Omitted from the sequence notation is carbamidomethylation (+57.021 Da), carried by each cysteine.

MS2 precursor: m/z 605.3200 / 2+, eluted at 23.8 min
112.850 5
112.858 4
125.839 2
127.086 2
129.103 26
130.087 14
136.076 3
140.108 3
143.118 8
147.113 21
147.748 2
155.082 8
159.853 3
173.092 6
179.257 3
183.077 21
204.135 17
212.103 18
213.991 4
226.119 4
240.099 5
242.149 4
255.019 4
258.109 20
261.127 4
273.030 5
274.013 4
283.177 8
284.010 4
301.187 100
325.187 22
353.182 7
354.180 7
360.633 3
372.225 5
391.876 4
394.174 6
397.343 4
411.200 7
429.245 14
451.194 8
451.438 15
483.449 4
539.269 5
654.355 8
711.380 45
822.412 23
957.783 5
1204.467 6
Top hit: EAGLQGPQGAPGK
Posterior probability: 90%
Formula: C51H84N16O18
Calculated monoisotopic mass: 1208.6149 Da
Mass error: +8.7 ppm
Explained intensity: 70%
From protein: Macrophage receptor MARCO (MARCO, Q9UEW3)
Position in protein: 203-215
Taxon: Homo sapiens
Order not shown by the fragments: E1-G3, L4-Q5, P7-Q8
Ions assigned: 127.086 = int GP-CO, 129.103 = y1-H2O, 130.087 = y1-NH3, 147.113 = y1, 155.082 = int GP, 173.092 = a2, 183.077 = b2-H2O, 204.135 = y2, 226.119 = int PQ, 240.099 = b3-H2O, 242.149 = int LQ, 258.109 = b3, 283.177 = y3-H2O, 301.187 = y3, 353.182 = b4-H2O, 354.180 = int PQGA, 372.225 = y4, 411.200 = int QGPQ, 429.245 = y5, 654.355 = y7, 711.380 = y8, 822.412 = y9-NH3

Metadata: Species of origin: Homo sapiens. The data were collected using HCD fragmentation.